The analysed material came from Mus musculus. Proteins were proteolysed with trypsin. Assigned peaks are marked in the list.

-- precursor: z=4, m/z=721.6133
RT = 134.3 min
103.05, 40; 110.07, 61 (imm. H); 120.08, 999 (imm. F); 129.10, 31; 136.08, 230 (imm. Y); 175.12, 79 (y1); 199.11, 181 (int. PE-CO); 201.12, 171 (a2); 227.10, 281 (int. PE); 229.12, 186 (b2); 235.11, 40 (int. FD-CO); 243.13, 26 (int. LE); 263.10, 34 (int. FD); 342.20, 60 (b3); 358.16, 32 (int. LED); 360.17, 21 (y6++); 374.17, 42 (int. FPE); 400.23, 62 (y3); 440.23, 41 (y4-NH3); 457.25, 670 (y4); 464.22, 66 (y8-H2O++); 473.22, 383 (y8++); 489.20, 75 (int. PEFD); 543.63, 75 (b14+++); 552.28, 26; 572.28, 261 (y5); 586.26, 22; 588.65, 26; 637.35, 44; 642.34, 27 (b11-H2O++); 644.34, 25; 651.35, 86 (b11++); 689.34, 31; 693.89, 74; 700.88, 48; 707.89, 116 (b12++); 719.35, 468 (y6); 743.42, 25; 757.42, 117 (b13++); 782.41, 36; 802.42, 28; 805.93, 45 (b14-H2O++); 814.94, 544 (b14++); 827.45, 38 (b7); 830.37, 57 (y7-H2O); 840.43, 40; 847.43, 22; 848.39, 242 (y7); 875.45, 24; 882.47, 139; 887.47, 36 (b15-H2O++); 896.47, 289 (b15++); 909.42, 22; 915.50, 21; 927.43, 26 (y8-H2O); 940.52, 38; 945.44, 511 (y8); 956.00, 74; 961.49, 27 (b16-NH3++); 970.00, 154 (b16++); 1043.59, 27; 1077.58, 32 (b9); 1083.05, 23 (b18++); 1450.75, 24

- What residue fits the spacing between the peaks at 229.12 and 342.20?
  A difference of 113.08 is observed; it matches leucine or isoleucine (L/I), residue mass 113.08.

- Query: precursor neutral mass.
  Subtract 1.00728 from the m/z and multiply the result by 4: 2882.424 Da.

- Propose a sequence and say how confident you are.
  DLLEDKILHSHLVDYFPEFDGPQR, probability 0.99